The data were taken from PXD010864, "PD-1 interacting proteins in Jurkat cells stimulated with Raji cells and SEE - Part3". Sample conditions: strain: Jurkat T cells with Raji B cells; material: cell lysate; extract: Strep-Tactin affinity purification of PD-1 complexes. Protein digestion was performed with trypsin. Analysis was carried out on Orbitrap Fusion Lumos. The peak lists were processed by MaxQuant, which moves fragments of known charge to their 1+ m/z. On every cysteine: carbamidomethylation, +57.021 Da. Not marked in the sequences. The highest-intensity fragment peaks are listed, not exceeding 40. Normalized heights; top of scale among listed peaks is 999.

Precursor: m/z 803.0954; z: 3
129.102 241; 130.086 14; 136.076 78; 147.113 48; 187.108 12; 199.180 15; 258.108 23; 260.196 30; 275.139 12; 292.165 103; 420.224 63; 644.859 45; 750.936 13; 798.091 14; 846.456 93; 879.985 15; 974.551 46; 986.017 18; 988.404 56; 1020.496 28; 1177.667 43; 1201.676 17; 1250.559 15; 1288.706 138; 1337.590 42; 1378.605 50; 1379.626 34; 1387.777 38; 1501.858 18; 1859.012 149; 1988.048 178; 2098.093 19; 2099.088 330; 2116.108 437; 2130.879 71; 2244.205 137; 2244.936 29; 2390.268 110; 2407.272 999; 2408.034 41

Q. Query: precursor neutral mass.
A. Mass (neutral) 2406.264 Da, computed as (m/z − 1.00728) × 3.

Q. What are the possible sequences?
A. YKQETEQLVSNLKEENTLLK
Reliability: confident, 99%
Runners-up: -

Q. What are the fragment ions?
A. y1-18 (129.102), y1-17 (130.086), Imm-Y (136.076), y1 (147.113), int(VS) (187.108), int(QE) (258.108), y2 (260.196), b4(2+) (275.139), b2 (292.165), b3 (420.224), y11(2+) (644.859), y13(2+) (750.936), y7 (846.456), y8 (974.551), y17-17(2+) (986.017), b8 (1020.496), y10 (1201.676), y11 (1288.706), y12 (1387.777), y16 (1859.012), y17 (1988.048), y18-18 (2098.093), y18-17 (2099.088), y18 (2116.108), y19 (2244.205), prec (2407.272)

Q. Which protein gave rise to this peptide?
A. Unconventional myosin-Va (MYO5A, Q9Y4I1), residues 1016 to 1035.